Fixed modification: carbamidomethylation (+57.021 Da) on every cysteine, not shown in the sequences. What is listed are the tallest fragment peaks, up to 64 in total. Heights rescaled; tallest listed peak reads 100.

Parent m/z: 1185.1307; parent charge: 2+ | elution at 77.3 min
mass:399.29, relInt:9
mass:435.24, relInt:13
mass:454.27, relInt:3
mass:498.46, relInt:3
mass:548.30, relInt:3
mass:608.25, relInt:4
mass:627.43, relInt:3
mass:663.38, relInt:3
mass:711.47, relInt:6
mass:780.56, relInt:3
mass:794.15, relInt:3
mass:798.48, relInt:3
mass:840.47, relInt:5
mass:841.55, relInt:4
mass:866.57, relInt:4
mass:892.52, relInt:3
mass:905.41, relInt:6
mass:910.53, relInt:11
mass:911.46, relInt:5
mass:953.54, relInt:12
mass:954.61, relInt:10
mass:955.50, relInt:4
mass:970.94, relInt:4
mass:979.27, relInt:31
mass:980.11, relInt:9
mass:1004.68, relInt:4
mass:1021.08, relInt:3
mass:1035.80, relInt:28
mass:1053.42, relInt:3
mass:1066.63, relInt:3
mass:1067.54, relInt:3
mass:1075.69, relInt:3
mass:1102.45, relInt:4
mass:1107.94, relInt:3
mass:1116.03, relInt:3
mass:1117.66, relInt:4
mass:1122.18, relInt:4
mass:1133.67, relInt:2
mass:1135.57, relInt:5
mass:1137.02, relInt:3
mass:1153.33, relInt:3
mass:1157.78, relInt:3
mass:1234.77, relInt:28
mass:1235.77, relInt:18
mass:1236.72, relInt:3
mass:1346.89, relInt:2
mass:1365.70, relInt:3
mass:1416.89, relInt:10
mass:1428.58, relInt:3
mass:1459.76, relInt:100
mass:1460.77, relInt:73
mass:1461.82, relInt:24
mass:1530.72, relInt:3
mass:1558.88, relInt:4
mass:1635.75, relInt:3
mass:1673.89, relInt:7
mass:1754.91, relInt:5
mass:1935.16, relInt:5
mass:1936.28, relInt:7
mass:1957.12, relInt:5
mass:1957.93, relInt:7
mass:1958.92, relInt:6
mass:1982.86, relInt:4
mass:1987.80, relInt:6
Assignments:
435.24: y3
548.30: y4
711.47: y5
840.47: y6
841.55: y6 M+1
892.52: b8-H2O
910.53: b8
911.46: b8 M+1
953.54: y7
979.27: y17++
1035.80: y18++
1066.63: y8
1117.66: b10-H2O
1135.57: b10
1234.77: y10
1235.77: y10 M+1
1416.89: b13
1459.76: y12
1460.77: y12 M+1
1558.88: y13
1673.89: y14
1935.16: b17
1936.28: b17 M+1
1957.12: y17
1957.93: y17 M+1
Proposed sequence: LWLPADDVPQPAILEYIPYR (firm)
Modifications: none | Precursor error: +0.1 ppm | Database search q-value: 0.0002 | Source protein: Dipeptidyl-peptidase (TCDM_06384, V5BL63) | Position in protein: 33-52 | Measured neutral mass: 2368.247 Da

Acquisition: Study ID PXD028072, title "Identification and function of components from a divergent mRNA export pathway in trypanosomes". Sample from Trypanosoma cruzi Dm28c. Sample conditions: strain: Dm28c; genotype: wild type. Digestion enzyme: trypsin. For these measurements the instrument was LTQ Orbitrap XL ETD. Expect fragment mass errors of up to 0.5 m/z.